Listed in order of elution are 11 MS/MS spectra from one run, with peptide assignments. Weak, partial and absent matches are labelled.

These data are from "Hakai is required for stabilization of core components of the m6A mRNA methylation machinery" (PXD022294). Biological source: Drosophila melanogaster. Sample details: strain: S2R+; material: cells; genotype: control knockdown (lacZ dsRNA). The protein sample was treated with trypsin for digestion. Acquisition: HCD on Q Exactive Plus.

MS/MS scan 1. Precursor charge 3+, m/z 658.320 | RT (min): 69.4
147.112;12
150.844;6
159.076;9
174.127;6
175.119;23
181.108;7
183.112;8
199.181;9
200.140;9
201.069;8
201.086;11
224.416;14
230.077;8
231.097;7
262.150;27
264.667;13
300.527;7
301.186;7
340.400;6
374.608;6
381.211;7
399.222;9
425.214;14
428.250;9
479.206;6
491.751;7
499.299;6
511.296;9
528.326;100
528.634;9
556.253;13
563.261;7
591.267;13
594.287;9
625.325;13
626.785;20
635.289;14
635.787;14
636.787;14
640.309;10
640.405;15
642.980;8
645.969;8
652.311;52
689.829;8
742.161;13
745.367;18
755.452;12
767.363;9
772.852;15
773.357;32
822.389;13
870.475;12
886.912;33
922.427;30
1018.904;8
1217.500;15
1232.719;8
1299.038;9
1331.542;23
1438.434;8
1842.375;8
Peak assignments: 175.119 [y1 +R], 528.326 [y4 +PQK], 264.667 [y4^2], 755.452 [y6 +NL], 870.475 [y7 +D], 772.852 [y12^2], 822.389 [y13^2 +V], 886.912 [y14^2 +E], 922.427 [y15^2 +A], 200.140 [b2 +KA], 428.250 [b4 +EV], 745.367 [b7 +TES], 1217.500 [b10 +C(nem)ED], 1331.542 [b11 +N], 491.751 [y8-17^2], 183.112 [b2-17], 301.186 [a3], 652.311 [p-17^3], 201.086 [int. AE], 230.077 [int. DN], 231.097 [int. TE], 773.357 [y12^2 isotope]
Plausible peptides:
  KAEVTESC(nem)EDNLPQKR as its M+1 isotope (0.99)
Modified residues: N-ethylmaleimide on C8 | Share of listed intensity explained: 53% | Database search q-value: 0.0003 | Species: Drosophila melanogaster

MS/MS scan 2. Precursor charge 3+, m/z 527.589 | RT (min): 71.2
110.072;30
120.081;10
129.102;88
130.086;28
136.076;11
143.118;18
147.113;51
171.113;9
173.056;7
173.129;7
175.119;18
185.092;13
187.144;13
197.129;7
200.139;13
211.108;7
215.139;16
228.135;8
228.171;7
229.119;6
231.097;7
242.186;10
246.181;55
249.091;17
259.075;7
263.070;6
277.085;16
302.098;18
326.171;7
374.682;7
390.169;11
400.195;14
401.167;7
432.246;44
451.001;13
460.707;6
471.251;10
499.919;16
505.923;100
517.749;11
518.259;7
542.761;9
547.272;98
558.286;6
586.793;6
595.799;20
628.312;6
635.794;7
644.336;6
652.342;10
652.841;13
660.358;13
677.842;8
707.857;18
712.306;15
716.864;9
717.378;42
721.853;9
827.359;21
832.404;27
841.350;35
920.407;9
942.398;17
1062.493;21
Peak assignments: 147.113 [y1 +K], 246.181 [y2 +V], 432.246 [y4 +GE], 547.272 [y5 +D], 660.358 [y6 +L], 717.378 [y7 +G], 832.404 [y8 +D], 1062.493 [y10 +TE], 595.799 [y11^2 +K], 652.342 [y12^2 +I], 716.864 [y13^2 +E], 277.085 [b2 +M(ox)E], 390.169 [b3 +I], 518.259 [b4 +K], 374.682 [b6^2 +TE], 920.407 [b8 +DG], 460.707 [b8^2], 129.102 [y1-18], 130.086 [y1-17], 228.171 [y2-18], 586.793 [y11-18^2], 707.857 [y13-18^2], 259.075 [b2-18], 326.171 [b3-64], 249.091 [a2], 505.923 [p-64^3], 143.118 [int. GL-28], 171.113 [int. GL], 173.056 [int. DG], 229.119 [int. LD], 231.097 [int. TE], 242.186 [int. IK], 302.098 [int. EDG], 401.167 [int. DGLD], 652.841 [y12^2 isotope]
Plausible peptides:
  M(ox)EIKTEDGLDGEVK as its M+1 isotope (0.99)
Modified residues: oxidation on M1 | Share of listed intensity explained: 69% | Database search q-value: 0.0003 | Species: Drosophila melanogaster

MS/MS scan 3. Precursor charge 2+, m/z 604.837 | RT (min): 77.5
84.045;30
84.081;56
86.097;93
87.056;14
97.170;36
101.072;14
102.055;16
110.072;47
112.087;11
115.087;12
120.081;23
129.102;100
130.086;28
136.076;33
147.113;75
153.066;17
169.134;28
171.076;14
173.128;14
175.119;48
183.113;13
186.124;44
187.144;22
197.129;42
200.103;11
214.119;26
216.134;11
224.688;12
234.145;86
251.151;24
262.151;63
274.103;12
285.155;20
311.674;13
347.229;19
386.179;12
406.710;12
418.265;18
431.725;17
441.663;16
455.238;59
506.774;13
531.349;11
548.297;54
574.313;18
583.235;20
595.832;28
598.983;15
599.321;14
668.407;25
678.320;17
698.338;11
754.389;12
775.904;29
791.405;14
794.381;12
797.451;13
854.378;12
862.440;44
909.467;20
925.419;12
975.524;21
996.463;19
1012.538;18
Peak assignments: -
Plausible peptides: unassigned

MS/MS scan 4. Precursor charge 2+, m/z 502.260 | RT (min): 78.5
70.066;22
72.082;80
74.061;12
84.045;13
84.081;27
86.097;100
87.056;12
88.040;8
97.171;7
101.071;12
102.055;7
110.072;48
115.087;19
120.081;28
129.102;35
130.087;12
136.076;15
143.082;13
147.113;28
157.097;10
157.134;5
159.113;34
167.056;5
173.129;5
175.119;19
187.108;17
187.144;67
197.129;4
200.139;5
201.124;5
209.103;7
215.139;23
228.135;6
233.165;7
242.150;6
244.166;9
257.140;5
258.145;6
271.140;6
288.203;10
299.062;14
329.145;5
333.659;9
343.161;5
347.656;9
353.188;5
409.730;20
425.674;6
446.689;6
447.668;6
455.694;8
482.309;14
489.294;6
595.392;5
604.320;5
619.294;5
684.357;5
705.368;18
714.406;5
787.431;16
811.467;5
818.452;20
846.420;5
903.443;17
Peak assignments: 147.113 [y1 +K], 619.294 [y5], 846.420 [y7 +NL], 903.443 [y8 +G], 157.097 [b2 +VG], 271.140 [b3 +N], 130.087 [y1-17], 129.102 [a2], 343.161 [int. NLD], 72.082 [immonium V], 84.045 [immonium E-18], 84.081 [immonium K-17], 86.097 [immonium L/I], 87.056 [immonium N], 88.040 [immonium D], 102.055 [immonium E]
Plausible peptides:
  VGNLDDELK as its M+1 isotope (0.75)
  none of these (0.25)

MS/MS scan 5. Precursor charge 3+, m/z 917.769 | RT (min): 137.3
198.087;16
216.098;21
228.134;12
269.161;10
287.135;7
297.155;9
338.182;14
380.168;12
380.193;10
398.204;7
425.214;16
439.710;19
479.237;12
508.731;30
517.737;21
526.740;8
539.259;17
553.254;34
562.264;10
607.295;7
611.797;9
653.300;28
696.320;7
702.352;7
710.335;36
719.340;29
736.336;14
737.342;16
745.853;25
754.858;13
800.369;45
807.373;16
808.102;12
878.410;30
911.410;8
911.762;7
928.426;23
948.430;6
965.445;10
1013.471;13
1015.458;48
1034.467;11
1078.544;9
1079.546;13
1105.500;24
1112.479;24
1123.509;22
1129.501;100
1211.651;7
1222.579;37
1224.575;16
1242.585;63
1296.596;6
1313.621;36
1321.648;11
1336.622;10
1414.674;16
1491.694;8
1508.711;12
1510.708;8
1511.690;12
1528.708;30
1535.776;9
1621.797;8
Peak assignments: 338.182 [y2 +RY], 425.214 [y3 +S], 539.259 [y4 +N], 653.300 [y5 +N], 800.369 [y6 +F], 928.426 [y7 +Q], 1015.458 [y8 +S], 1129.501 [y9 +N], 1242.585 [y10 +I], 1313.621 [y11 +A], 1414.674 [y12 +T], 1528.708 [y13 +N], 380.168 [b3 +NQH], 479.237 [b4 +V], 607.295 [b5 +Q], 736.336 [b6 +E], 807.373 [b7 +A], 878.410 [b8 +A], 439.710 [b8^2], 965.445 [b9 +S], 526.740 [b10^2 +S], 1123.509 [b11 +A], 562.264 [b11^2], 1222.579 [b12 +V], 611.797 [b12^2], 1336.622 [b13 +N], 719.340 [b14^2 +T], 1508.711 [b15 +A], 754.858 [b15^2], 1621.797 [b16 +I], 1112.479 [y9-17], 1224.575 [y10-18], 1296.596 [y11-17], 1510.708 [y13-18], 1511.690 [y13-17], 1034.467 [b10-18], 517.737 [b10-18^2], 1105.500 [b11-18], 553.254 [b11-18^2], 710.335 [b14-18^2], 1491.694 [b15-17], 745.853 [b15-18^2], 911.762 [p-17^3], 198.087 [int. NT-18], 216.098 [int. NT], 228.134 [int. VQ], 287.135 [int. NTA], 737.342 [b6 isotope]
Plausible peptides:
  NQHVQEAASSAVNTAINSQFNNSRY as its M+1 isotope (0.99)
Modified residues: none | Share of listed intensity explained: 86% | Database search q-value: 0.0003 | Species: Drosophila melanogaster

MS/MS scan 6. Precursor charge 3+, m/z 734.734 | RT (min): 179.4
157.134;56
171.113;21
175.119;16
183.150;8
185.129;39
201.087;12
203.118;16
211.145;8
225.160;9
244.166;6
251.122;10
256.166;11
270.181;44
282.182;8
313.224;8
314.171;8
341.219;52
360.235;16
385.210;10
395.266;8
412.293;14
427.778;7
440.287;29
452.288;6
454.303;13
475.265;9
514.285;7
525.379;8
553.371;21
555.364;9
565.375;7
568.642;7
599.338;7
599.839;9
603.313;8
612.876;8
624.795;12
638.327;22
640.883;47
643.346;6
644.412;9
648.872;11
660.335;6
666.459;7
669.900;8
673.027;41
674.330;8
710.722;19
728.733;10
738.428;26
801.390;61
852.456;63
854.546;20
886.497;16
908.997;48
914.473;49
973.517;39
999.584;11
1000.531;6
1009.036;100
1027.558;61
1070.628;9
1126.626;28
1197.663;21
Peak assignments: 175.119 [y1 +R], 644.412 [y6], 854.546 [y8 +PL], 427.778 [y8^2], 555.364 [y10^2 +RV], 612.876 [y11^2 +D], 669.900 [y12^2 +N], 738.428 [y13^2 +H], 852.456 [y14^2 +C(nem)], 908.997 [y15^2 +L], 973.517 [y16^2 +E], 1009.036 [y17^2 +A], 673.027 [y17^3], 710.722 [y18^3 +L], 185.129 [b2 +AL], 256.166 [b3 +A], 385.210 [b4 +E], 624.795 [b10^2], 674.330 [b11^2 +V], 1000.531 [y17-17^2], 157.134 [a2], 728.733 [p-17^3], 282.182 [int. PLA], 314.171 [int. LAE]
Plausible peptides:
  ALAELC(nem)HNDRVPLATALLR as its M+1 isotope (0.99)
Modified residues: N-ethylmaleimide on C6 | Share of listed intensity explained: 45% | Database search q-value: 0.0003 | Species: Drosophila melanogaster

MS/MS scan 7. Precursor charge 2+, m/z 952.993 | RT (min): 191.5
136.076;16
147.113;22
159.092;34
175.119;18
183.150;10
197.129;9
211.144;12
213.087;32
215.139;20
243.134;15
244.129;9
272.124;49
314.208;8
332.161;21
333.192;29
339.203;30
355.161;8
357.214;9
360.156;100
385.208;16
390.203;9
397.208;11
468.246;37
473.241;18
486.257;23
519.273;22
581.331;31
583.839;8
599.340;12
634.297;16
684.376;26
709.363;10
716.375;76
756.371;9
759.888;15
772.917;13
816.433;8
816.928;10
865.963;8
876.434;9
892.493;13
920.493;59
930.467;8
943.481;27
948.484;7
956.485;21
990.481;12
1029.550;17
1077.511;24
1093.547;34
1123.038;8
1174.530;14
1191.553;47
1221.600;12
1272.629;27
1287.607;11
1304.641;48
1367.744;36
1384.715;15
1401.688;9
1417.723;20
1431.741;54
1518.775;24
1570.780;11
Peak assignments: 147.113 [y1 +K], 333.192 [y2 +W], 519.273 [y3 +W], 634.297 [y4 +D], 876.434 [y6 +NK], 990.481 [y7 +N], 1077.511 [y8 +S], 1191.553 [y9 +N], 1304.641 [y10 +L], 1417.723 [y11 +L], 709.363 [y11^2], 1518.775 [y12 +T], 759.888 [y12^2], 816.433 [y13^2 +L], 865.963 [y14^2 +V], 272.124 [b3 +GDV], 385.208 [b4 +L], 486.257 [b5 +T], 599.340 [b6 +L], 1384.715 [b13], 1570.780 [b14 +W], 1174.530 [y9-17], 1287.607 [y10-17], 468.246 [b5-18], 581.331 [b6-18], 244.129 [a3], 357.214 [a4], 943.481 [p-17^2], 197.129 [int. LT-18], 215.139 [int. LT], 314.208 [int. VLT], 159.092 [immonium W], 816.928 [y13^2 isotope]
Plausible peptides:
  GDVLTLLNSNNKDWWK as its M+2 isotope (0.99)
Modified residues: none | Share of listed intensity explained: 47% | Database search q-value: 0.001 | Species: Drosophila melanogaster

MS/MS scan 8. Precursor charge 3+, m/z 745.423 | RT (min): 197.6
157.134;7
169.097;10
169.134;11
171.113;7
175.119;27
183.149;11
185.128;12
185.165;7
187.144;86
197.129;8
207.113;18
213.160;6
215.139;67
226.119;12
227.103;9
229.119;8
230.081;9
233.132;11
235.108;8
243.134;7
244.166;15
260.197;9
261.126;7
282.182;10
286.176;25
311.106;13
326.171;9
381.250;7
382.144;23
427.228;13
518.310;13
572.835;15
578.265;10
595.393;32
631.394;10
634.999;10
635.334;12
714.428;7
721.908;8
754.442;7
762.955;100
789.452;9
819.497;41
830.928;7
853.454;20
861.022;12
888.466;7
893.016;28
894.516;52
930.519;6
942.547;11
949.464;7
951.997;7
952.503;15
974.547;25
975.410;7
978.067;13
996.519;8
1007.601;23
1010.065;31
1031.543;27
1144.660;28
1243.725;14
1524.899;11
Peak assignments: 175.119 [y1 +R], 595.393 [y5], 894.516 [y8 +GNQ], 1007.601 [y9 +I], 1144.660 [y10 +H], 572.835 [y10^2], 1243.725 [y11 +V], 714.428 [y13^2 +AI], 1524.899 [y14 +P], 762.955 [y14^2], 819.497 [y15^2 +L], 893.016 [y16^2 +M(ox)], 974.547 [y17^2 +Y], 1010.065 [y18^2 +A], 215.139 [b2 +TL], 286.176 [b3 +A], 754.442 [y14-17^2], 942.547 [y17-64^2], 978.067 [y18-64^2], 197.129 [b2-18], 578.265 [b5-18], 187.144 [a2], 157.134 [int. LA-28], 169.097 [int. PA], 171.113 [int. IG], 185.128 [int. LA], 185.165 [int. IV-28], 207.113 [int. AY-28], 213.160 [int. IV], 226.119 [int. QP], 233.132 [int. M(ox)L-28], 235.108 [int. AY], 261.126 [int. M(ox)L], 282.182 [int. LPA], 311.106 [int. YM(ox)], 381.250 [int. PAIV], 382.144 [int. AYM(ox)], 518.310 [int. PAIVH], 631.394 [int. PAIVHI]
Plausible peptides:
  TLAYM(ox)LPAIVHIGNQPPIIR as its M+1 isotope (0.99)
Modified residues: oxidation on M5 | Share of listed intensity explained: 76% | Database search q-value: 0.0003 | Species: Drosophila melanogaster

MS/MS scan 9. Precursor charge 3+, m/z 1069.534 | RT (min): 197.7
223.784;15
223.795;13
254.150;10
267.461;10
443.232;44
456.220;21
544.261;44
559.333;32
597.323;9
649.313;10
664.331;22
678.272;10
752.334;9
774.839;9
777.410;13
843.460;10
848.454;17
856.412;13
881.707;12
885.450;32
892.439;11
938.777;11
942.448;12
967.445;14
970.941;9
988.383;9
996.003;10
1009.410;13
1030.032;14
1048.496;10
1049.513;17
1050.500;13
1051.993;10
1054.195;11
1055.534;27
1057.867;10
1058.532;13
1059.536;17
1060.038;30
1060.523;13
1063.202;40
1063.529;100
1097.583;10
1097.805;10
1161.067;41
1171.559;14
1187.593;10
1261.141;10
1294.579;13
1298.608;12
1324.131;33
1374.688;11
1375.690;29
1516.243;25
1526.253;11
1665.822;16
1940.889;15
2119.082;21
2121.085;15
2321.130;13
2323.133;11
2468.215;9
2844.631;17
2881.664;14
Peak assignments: 559.333 [y4], 885.450 [y7 +NPD], 443.232 [y7^2], 544.261 [y9^2 +SD], 1261.141 [y22^2], 1375.690 [y24^2 +TQ], 456.220 [b4], 2119.082 [b19], 1060.038 [b19^2], 2321.130 [b21 +SD], 1161.067 [b21^2], 1324.131 [b24^2 +NPD], 1516.243 [b27^2 +LRD], 1187.593 [y21-18^2], 843.460 [b15-18^2], 1063.202 [p-18^3], 1063.529 [p-17^3]
Plausible peptides:
  RPSDTQELVQHVLSLATQDSDNPDLRDR as its M+1 isotope (0.60)
  none of these (0.40)

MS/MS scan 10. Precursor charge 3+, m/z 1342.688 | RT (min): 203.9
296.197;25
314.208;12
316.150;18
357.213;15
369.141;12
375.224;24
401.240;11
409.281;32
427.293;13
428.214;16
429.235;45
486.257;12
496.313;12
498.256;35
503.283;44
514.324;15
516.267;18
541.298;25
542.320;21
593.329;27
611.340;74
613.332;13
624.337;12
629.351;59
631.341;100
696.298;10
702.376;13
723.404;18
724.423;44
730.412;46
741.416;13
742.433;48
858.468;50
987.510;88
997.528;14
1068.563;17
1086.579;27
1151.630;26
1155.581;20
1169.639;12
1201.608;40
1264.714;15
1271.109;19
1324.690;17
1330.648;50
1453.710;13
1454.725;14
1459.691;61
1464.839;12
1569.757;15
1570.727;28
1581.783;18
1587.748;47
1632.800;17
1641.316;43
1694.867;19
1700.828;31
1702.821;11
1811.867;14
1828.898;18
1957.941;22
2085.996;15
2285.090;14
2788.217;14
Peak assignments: 375.224 [y3 +EVK], 503.283 [y4 +Q], 631.341 [y5 +Q], 730.412 [y6 +V], 858.468 [y7 +Q], 987.510 [y8 +E], 1086.579 [y9 +V], 1201.608 [y10 +D], 1330.648 [y11 +E], 1459.691 [y12 +E], 1587.748 [y13 +Q], 1700.828 [y14 +L], 1828.898 [y15 +Q], 1957.941 [y16 +E], 2085.996 [y17 +Q], 2285.090 [y19 +AQ], 1271.109 [y21^2 +QQ], 1641.316 [y29^2], 314.208 [b3 +ILS], 429.235 [b4 +D], 542.320 [b5 +I], 629.351 [b6 +S], 742.433 [b7 +L], 1169.639 [b12], 357.213 [y3-18], 486.257 [y4-17], 613.332 [y5-18], 1068.563 [y9-18], 1570.727 [y13-17], 1811.867 [y15-17], 1454.725 [y25-17^2], 1632.800 [y29-17^2], 296.197 [b3-18], 611.340 [b6-18], 724.423 [b7-18], 1151.630 [b12-18], 1264.714 [b13-18], 1464.839 [b15-18], 401.240 [a4], 514.324 [a5], 316.150 [int. LSD], 428.214 [int. PATSA], 541.298 [int. PATSAI]
Plausible peptides:
  ILSDISLPATSAITVQQAQQEQLQEEDVEQVQQEVK as its M+3 isotope (0.99)
Modified residues: none | Share of listed intensity explained: 79% | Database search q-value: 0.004 | Species: Drosophila melanogaster

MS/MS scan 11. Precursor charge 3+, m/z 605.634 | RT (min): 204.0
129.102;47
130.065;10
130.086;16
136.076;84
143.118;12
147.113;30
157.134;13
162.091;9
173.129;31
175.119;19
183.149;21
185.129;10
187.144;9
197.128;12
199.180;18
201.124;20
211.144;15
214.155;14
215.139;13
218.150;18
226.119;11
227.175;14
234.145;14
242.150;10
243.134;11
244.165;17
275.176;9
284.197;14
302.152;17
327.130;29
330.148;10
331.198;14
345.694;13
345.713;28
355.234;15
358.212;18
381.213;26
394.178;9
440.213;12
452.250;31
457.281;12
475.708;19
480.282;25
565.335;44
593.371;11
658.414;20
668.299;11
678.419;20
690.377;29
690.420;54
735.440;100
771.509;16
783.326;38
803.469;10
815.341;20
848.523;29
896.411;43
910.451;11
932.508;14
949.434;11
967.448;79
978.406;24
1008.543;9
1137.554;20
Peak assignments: 147.113 [y1 +K], 234.145 [y2 +S], 480.282 [y4 +FV], 593.371 [y5 +I], 690.420 [y6 +P], 345.713 [y6^2], 330.148 [b3 +(+26)-M(ox)GV], 815.341 [b6 +KEC(nem)], 978.406 [b7 +Y], 129.102 [y1-18], 130.086 [y1-17], 302.152 [a3], 358.212 [int. FPI], 457.281 [int. PIFV], 136.076 [immonium Y]
Plausible peptides:
  (+26)-M(ox)GVKEC(nem)YFPIFVSK (0.85)
  none of these (0.15)
Modified residues: an acetaldehyde adduct on the N-terminus, oxidation on M1 and N-ethylmaleimide on C6 | Share of listed intensity explained: 29% | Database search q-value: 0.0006